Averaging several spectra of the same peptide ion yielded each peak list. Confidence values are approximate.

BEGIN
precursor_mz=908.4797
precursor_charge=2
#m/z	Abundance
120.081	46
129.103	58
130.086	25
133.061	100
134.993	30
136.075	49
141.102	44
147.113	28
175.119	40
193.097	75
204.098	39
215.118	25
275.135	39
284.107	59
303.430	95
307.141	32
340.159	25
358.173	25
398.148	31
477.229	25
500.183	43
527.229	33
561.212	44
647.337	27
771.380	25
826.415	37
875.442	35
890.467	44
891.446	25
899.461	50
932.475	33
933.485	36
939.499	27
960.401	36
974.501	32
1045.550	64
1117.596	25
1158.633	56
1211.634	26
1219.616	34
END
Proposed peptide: (+42.01)-MNKEILAVVEAVSNEK 0.85; or another sequence or form 0.15
Modified residues: acetylation on the N-terminus; Chemical formula: C78H134N20O27S; Theoretical neutral mass: 1814.9448 Da; Matched intensity: 29%; From protein: Transcription termination/antitermination protein NusA (nusA, P0AFF6); Order not shown by the fragments: M1-I5, V9-E10, A11-V12, S13-E15
Peak assignments: 1045.55 is y(10), 129.10 is y(1)-H2O, 1158.63 is y(11), 899.46 is precursor-H2O^2, 826.42 is b(15)-H2O^2, 875.44 is y(8), 527.23 is b(4)-H2O, 974.50 is y(9), 147.11 is y(1), 647.34 is y(6), 130.09 is y(1)-NH3, 477.23 is y(4)

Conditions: The biological source of the sample is Escherichia coli. The fragments were produced by HCD.